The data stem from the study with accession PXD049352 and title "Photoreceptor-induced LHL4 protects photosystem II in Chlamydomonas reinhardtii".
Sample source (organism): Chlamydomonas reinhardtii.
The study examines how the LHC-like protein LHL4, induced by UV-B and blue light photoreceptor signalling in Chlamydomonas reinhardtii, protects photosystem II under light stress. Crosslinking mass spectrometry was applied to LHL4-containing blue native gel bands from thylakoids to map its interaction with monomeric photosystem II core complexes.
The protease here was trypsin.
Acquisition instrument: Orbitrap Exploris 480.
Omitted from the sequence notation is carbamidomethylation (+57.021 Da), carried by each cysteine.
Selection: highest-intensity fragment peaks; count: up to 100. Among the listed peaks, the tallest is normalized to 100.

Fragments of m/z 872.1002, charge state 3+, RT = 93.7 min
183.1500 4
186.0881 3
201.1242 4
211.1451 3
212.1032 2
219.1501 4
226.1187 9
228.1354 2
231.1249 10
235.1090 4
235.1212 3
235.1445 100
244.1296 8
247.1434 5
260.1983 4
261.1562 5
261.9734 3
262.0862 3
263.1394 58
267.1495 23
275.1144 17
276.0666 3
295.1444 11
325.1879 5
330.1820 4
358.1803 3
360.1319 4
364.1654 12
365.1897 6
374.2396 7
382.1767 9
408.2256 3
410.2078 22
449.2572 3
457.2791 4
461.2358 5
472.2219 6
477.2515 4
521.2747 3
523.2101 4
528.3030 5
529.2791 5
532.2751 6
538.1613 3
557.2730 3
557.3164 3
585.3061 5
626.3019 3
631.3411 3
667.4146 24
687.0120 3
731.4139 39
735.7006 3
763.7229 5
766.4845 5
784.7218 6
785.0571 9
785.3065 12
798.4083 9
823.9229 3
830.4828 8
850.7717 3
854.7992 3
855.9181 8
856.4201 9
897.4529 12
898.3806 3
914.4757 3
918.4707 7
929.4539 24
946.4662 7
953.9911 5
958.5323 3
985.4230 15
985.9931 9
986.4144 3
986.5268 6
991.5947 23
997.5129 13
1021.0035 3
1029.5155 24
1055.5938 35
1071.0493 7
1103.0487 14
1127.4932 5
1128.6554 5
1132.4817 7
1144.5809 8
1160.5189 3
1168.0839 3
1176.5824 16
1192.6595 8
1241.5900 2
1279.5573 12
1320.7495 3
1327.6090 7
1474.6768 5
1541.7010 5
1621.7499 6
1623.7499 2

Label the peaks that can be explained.
a2 = 235.1445, b2 = 263.1394, y6 = 731.4139, y9 = 1055.5938, y15++ = 929.4539, y6-CH4SO = 667.4146, y17++ = 1029.5155, int(FF-CO) = 267.1495, y9-CH4SO = 991.5947, b3 = 410.2078, y19++ = 1176.5824, y18++ = 1103.0487, y17-CH4SO++ = 997.5129, int(FFS-H2O) = 364.1654, y15-CH4SO++ = 897.4529, int(FF) = 295.1444, y14++ isotope = 856.4201, int(PQ) = 226.1187, y19+++ isotope = 785.0571, y13++ = 798.4083, y16++ = 985.9931, int(FFS) = 382.1767, y10 = 1192.6595, int(DK) = 244.1296, y7 = 830.4828, y14++ = 855.9181, y19-CH4SO++ = 1144.5809, y3 = 374.2396, y18-CH4SO++ = 1071.0493, int(PLM[Oxidation]N) = 472.2219, y19+++ = 784.7218, int(VF) = 247.1434, y9++ = 528.3030, b12-H2O = 1541.7010, a4 = 529.2791, y10-CH4SO = 1128.6554, y7-CH4SO = 766.4845, int(PLM[Oxidation]NI) = 585.3061, int(PQV) = 325.1879, int(SI) = 201.1242, y2 = 260.1983, int(FS) = 235.1090, int(VF-CO) = 219.1501, y4-CH4SO = 457.2791, int(PL-CO) = 183.1500, int(FDCD) = 538.1613, y18+++ = 735.7006, b5-H2O = 626.3019, y8 = 958.5323, y4 = 521.2747, int(PLM[Oxidation]) = 358.1803, int(HP) = 235.1212, y17-NH3++ = 1021.0035, b4 = 557.2730, y14-CH4SO++ = 823.9229, int(DC) = 276.0666, int(PL) = 211.1451, y11 = 1320.7495, prec-CH4SO+++ = 850.7717, int(M[Oxidation]N) = 262.0862, int(QV) = 228.1354

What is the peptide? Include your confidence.
  YVFFSIFDCDKHPQVPLM[Oxidation]NIK 99%